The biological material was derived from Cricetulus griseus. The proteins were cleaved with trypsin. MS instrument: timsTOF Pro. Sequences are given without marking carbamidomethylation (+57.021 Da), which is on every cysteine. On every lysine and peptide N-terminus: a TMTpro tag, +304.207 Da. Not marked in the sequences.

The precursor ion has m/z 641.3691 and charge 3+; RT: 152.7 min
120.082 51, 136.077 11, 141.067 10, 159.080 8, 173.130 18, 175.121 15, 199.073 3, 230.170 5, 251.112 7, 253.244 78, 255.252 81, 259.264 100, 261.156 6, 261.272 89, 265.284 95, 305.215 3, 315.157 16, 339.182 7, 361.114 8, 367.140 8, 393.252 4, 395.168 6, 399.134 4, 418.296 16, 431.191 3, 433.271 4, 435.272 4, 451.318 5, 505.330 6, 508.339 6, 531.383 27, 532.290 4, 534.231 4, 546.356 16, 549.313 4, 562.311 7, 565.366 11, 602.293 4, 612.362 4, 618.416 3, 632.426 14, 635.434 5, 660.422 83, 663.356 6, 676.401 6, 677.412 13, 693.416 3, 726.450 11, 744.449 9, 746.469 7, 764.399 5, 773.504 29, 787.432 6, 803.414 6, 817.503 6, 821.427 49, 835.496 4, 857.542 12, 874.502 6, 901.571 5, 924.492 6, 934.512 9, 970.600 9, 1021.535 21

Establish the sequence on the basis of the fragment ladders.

From precursor m/z 641.3691 and charge 3+, the neutral mass comes to 1921.085 Da.

In the y series, reading runs from the C-terminus and begins at water plus a proton (19.018):
y1 175.121: +156.103 = R
y3 435.272: +260.151 = a gap consistent with F + L/I
y4 549.313: +114.041 = N
y5 663.356: +114.043 = N
y6 764.399: +101.043 = T
y7 821.427: +57.028 = G
y8 934.512: +113.085 = L/I
y9 1021.535: +87.023 = S
MH+ - last y ion: 900.56 = residues left unassigned

b series, read from the N-terminus, starting from a proton (1.007):
b1 418.296: +417.289 = L/I with the terminal +304.21
b2 531.383: +113.087 = L/I
b3 660.422: +129.039 = E
b4 773.504: +113.082 = L/I
b5 901.571: +128.067 = Q

From these steps alone: LLELQSLGTNN<260.151>R. L stands for leucine or isoleucine, which have the same mass.

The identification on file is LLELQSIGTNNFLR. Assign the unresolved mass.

260.151 = FL (calculated 260.152)
Peptide mass: 1921.096 Da (calculated).

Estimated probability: 99%
Marked peaks:
660.422: b3
120.082: imm. F
821.427: y7
773.504: b4
531.383: b2
1021.535: y9
418.296: b1
175.121: y1
632.426: a3
934.512: y8
970.600: b6-H2O
803.414: y7-H2O
663.356: y5
764.399: y6
901.571: b5
532.290: y4-NH3
435.272: y3
549.313: y4
305.215: cleaved tag